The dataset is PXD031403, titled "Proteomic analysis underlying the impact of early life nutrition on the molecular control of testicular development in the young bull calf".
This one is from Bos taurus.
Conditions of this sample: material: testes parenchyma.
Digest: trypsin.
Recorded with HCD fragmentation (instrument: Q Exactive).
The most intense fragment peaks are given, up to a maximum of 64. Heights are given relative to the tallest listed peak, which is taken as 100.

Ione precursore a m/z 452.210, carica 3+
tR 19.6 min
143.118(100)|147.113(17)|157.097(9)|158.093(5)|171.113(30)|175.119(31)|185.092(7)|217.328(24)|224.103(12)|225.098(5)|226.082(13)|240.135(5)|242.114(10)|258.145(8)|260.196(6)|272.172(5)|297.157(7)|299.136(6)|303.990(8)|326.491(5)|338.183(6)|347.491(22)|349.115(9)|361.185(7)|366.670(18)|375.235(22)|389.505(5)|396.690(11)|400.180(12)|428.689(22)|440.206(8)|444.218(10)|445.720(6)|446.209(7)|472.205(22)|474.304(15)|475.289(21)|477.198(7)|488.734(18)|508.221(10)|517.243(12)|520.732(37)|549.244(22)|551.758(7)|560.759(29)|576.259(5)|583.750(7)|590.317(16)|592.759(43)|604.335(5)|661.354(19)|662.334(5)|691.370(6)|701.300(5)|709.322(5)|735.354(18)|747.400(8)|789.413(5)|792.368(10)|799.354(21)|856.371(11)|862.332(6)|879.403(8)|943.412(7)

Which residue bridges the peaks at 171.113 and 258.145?
The spacing comes out at 87.032. That corresponds to serine (S), residue mass 87.032.

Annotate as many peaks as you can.
y1 +R at 175.119; y3 +AD at 361.185; y4 +M(ox) at 508.221; y7 +PGH at 799.354; y7²⁺ at 400.180; y8 +G at 856.371; y8²⁺ at 428.689; y9 +S at 943.412; y9²⁺ at 472.205; y10²⁺ +P at 520.732; y11²⁺ +G at 549.244; y12²⁺ +S at 592.759; b2 +GL at 171.113; b3 +S at 258.145; y1-NH3 at 158.093; y4-CH4SO at 444.218; y7-CH4SO at 735.354; y8-CH4SO²⁺ at 396.690; y9-CH4SO at 879.403; y9-CH4SO²⁺ at 440.206; y10-CH4SO²⁺ at 488.734; y11-CH4SO²⁺ at 517.243; y12-CH4SO²⁺ at 560.759; y12-H2O²⁺ at 583.750; b3-H2O at 240.135; b4-H2O at 297.157; a2 at 143.118; parent-H2O³⁺ at 446.209; internal PS-CO at 157.097; internal PS at 185.092; internal SGP-H2O at 224.103; internal SGP at 242.114; internal GPSG at 299.136

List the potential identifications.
{"GLSGPSGPGHM(ox)ADR": "high"}

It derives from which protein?
Scaffold attachment factor B2 (SAFB2, A0AAA9S1Z4), residues 1011 to 1024.